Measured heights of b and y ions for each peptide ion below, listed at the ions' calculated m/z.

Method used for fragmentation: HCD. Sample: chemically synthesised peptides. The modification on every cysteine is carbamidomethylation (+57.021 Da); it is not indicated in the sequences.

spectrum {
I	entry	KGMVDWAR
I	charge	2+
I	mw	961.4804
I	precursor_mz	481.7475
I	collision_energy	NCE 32
mz 175.119 int 11 annotation y1
mz 186.124 int 4 annotation b2
mz 246.156 int 3 annotation y2
mz 317.164 int 3 annotation b3
mz 416.233 int 3 annotation b4
mz 432.235 int 35 annotation y3
mz 531.260 int 4 annotation b5
mz 547.262 int 20 annotation y4
mz 646.331 int 21 annotation y5
mz 717.339 int 1 annotation b6
mz 777.371 int 22 annotation y6
mz 788.376 int 1 annotation b7
mz 834.393 int 100 annotation y7
}

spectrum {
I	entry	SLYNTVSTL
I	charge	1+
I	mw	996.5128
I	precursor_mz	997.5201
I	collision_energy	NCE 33
mz 201.123 int 100 annotation b2
mz 233.150 int 16 annotation y2
mz 320.182 int 15 annotation y3
mz 364.187 int 70 annotation b3
mz 478.230 int 37 annotation b4
mz 579.277 int 79 annotation b5
mz 678.346 int 12 annotation b6
}

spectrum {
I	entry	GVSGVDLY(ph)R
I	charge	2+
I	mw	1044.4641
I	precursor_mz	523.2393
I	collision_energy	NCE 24
mz 157.097 int 33 annotation b2
mz 175.119 int 2 annotation y1
mz 244.129 int 23 annotation b3
mz 301.151 int 10 annotation b4
mz 373.168 int 10 annotation y5²⁺
mz 400.219 int 14 annotation b5
mz 401.678 int 3 annotation y6²⁺
mz 418.149 int 14 annotation y2
mz 445.194 int 76 annotation y7²⁺
mz 494.729 int 3 annotation y8²⁺
mz 515.246 int 2 annotation b6
mz 531.233 int 17 annotation y3
mz 646.260 int 100 annotation y4
mz 745.328 int 20 annotation y5
mz 802.349 int 41 annotation y6
mz 871.360 int 5 annotation b8
mz 889.382 int 89 annotation y7
}